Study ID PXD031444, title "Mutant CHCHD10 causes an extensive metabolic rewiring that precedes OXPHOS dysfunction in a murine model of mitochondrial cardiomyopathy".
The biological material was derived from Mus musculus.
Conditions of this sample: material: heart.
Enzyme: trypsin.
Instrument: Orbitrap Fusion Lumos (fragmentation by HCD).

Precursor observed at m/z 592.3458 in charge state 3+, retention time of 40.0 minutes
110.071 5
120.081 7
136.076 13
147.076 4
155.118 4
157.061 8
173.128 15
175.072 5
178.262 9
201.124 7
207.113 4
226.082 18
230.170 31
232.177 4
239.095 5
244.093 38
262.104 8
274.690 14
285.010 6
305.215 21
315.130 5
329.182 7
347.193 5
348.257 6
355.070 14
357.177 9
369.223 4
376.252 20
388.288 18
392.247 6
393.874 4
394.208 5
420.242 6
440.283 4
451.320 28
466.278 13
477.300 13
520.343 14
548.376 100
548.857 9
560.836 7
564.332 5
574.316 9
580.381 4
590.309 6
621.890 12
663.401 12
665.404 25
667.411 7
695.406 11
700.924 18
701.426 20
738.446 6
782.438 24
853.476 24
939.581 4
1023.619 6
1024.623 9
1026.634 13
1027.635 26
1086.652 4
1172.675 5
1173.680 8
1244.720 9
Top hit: SSSIASFK[+304.2071]DPK[+304.2071], probability 99%
Modifications: a TMTpro tag on K8 and a TMTpro tag on K11
Molecular formula: C67[13C]14H133N15[15N]4O24
Calculated monoisotopic mass: 1774.0122 Da
Mass error: +1.9 ppm
Cleavages seen: 8 of 10
Protein match: Plastin-2 (Lcp1, Q61233)
Residues: 535-545
Organism: Mus musculus
Neutral mass: 1774.016 Da
Order not fixed by the main ion series: F7-K8
Ion assignments:
  451.320 y1+
  548.376 y2+
  274.690 y2++
  663.401 y3+
  621.890 y5++
  665.404 y6++
  700.924 y7++
  175.072 b2+
  262.104 b3+
  157.061 b2-H2O+
  244.093 b3-H2O+
  357.177 b4-H2O+
  147.076 a2+
  667.411 internal SFK[+304.2071]
  695.406 internal FK[+304.2071]D
  738.446 internal ASFK[+304.2071]
  782.438 internal SFK[+304.2071]D
  120.081 Imm-F
  305.215 intact tag
  701.426 y7++ isotope